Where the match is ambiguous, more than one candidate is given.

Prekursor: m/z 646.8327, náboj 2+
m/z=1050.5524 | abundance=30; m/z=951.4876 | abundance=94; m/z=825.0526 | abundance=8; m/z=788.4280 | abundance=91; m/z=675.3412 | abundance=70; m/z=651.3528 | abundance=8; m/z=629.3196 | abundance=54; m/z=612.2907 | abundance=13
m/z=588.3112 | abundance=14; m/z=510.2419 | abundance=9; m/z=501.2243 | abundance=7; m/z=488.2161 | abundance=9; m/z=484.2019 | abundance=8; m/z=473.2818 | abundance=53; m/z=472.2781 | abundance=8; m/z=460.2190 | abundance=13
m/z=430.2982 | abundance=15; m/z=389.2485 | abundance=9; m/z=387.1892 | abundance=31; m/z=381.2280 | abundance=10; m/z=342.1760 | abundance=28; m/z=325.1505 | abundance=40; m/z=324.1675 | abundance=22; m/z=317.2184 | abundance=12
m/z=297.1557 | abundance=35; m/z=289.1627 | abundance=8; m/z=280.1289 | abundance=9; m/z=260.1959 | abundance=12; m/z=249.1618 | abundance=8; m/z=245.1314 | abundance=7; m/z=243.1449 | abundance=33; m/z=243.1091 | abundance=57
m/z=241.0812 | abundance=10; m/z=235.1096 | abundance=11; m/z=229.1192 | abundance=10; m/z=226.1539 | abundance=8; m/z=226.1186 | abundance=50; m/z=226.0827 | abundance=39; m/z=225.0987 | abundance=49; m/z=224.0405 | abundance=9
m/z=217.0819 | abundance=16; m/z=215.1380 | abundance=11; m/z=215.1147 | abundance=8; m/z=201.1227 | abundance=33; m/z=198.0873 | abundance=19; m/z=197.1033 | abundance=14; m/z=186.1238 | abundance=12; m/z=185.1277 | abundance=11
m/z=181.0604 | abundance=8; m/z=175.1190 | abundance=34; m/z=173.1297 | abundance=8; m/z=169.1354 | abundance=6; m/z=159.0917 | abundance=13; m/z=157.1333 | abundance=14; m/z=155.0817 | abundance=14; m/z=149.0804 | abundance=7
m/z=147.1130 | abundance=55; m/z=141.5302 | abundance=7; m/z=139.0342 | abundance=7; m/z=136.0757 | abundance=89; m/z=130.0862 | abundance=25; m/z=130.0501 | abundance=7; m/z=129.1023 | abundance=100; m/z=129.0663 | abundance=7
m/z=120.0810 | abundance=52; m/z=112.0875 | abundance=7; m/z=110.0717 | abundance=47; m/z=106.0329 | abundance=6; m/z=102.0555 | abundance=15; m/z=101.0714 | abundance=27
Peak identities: 175.12: y1 +R, 289.16: y2 +N, 473.28: y4 +LA, 588.31: y5 +D, 675.34: y6 +S, 788.43: y7 +L, 951.49: y8 +Y, 1050.55: y9 +V, 243.11: b2 +QN, 342.18: b3 +V, 225.10: b2-H2O, 226.08: b2-NH3, 324.17: b3-H2O, 325.15: b3-NH3, 488.22: b4-NH3, 101.07: a1, 215.11: a2, 157.13: internal LA-CO, 173.13: internal LS-CO, 185.13: internal LA, 201.12: internal LS, 229.12: internal DL, 387.19: internal SDLA, 112.09: imm. R-NH3, 136.08: imm. Y
Assignment: QNVYLSDLANR (confidence 0.99)
PTMs: none
Calculated monoisotopic mass: 1291.6521 Da
Precursor mass error: -0.9 ppm
Intensity explained: 52%
Bond coverage: 8 of 10
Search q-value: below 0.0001
Observed mass: 1291.651 Da

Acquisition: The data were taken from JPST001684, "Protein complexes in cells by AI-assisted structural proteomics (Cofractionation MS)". The sample derives from Bacillus subtilis subsp. subtilis str. 168. The sample: strain: 168. The peptides come from proteins digested with trypsin. Which instrument? Q Exactive.